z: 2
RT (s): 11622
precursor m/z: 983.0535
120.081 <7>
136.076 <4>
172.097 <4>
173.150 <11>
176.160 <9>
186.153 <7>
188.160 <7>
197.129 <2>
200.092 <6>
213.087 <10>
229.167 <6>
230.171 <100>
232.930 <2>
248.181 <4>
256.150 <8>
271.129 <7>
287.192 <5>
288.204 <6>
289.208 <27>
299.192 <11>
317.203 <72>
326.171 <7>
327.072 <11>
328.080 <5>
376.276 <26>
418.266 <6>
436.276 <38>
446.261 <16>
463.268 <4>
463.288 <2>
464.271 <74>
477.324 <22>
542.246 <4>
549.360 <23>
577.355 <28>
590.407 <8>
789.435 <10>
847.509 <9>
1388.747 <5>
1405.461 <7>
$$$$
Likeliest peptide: (tmt)-SFLPDLTDEQITK(tmt)
ID confidence: 99%
PTMs: a TMT 6/10/11-plex tag on the N-terminus and a TMT 6/10/11-plex tag on K13 | Theoretical neutral mass: 1964.0872 Da | Precursor error: +2.7 ppm | Explained intensity: 78% | Species: Emiliania huxleyi | Observed mass: 1964.092 Da | Termini: one end was not made by the enzyme
Peak identities: whole tag = 230.171; b2 = 464.271; b1 = 317.203; a2 = 436.276; b3 = 577.355; a1 = 289.208; y1 = 376.276; a3 = 549.360; y2 = 477.324; b2-H2O = 446.261; b5 = 789.435; PD internal = 213.087; y5 = 847.509; y3 = 590.407; imm F = 120.081; LPD internal = 326.171; y10 = 1388.747; PDLTD internal = 542.246

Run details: Sample species: Emiliania huxleyi. Proteins were subjected to digestion with trypsin. Instrument: Q Exactive HF (fragmentation by HCD).